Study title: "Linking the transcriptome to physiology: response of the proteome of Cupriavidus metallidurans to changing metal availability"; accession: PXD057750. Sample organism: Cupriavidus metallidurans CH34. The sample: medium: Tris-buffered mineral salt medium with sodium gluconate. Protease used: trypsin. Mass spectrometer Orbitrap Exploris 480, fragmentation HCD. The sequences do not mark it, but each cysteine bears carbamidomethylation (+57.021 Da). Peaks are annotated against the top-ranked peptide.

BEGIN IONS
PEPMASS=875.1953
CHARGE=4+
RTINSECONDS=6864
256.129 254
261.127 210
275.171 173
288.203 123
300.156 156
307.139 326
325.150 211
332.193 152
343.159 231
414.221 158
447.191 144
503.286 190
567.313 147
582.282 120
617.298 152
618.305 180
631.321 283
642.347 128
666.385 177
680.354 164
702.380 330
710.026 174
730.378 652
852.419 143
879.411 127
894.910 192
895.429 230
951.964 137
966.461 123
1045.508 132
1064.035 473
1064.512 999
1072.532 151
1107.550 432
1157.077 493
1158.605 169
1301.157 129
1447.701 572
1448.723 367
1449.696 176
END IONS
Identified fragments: {"256.129": "int. PAS", "261.127": "b2", "275.171": "y3", "300.156": "int. EGL", "343.159": "int. PASS", "447.191": "b4", "503.286": "y5", "567.313": "b6-64", "618.305": "y6", "631.321": "b6", "666.385": "b7-64", "680.354": "int. PQIFGH", "702.380": "a7", "730.378": "b7", "852.419": "y8", "1064.035": "y20(2+)", "1072.532": "b11", "1107.550": "y21(2+)", "1157.077": "y22(2+)", "1447.701": "y14"}
Top hit: IM(ox)EGLAVPASSIVSPQIFGHPGTKPDAYDVEGAK (confidence 90%)
Monoisotopic mass: 3496.7548 Da
Intensity explained: 56%
Source protein: Extracellular solute-binding, family 5 ABC-type transporter protein (Rmet_2496, Q1LKF3)
Species: Cupriavidus metallidurans
Order not shown by the fragments: I1-M2, E3-G4, L5-A6, P8-S11, P15-H20, P21-D26, A27-Y28, V30-E31, G32-K34